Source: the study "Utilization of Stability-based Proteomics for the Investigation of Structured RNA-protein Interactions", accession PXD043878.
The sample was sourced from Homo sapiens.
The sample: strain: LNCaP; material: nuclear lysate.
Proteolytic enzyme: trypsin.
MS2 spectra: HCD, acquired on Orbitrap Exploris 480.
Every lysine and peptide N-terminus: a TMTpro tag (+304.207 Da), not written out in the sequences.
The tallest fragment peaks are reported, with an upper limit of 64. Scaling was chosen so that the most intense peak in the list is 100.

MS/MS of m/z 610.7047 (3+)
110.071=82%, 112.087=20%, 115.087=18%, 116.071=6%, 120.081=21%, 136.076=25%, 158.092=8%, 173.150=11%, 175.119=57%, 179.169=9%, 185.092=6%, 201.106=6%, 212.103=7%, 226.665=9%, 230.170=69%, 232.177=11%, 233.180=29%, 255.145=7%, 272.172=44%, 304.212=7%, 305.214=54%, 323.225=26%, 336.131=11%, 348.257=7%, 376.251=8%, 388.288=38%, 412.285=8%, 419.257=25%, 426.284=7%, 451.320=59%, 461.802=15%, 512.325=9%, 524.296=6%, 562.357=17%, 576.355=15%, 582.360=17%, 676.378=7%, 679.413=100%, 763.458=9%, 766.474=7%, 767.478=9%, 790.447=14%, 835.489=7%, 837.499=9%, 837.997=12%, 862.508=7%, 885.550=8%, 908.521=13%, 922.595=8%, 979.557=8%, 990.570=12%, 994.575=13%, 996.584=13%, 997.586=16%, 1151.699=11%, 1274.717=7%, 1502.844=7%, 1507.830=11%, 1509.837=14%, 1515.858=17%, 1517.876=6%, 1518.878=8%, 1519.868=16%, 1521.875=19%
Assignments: y1 = 451.320; y2 = 582.360; y3 = 679.413; y5 = 908.521; y6 = 979.557; b1 = 419.257; b2 2+ = 426.284; b3 = 922.595; b3 2+ = 461.802; b4 2+ = 512.325; b5 = 1151.699; b5 2+ = 576.355; y4-NH3 = 790.447; cleaved tag = 305.214
Top hit: NKATQPMK
Reliability: high, 99%
Runners-up: none
Mods: only the fixed ones | Bond coverage: 7 of 7 | Source protein: Inactive C-alpha-formylglycine-generating enzyme 2 (SUMF2, Q8NBJ7) | Residues the ladder does not order: none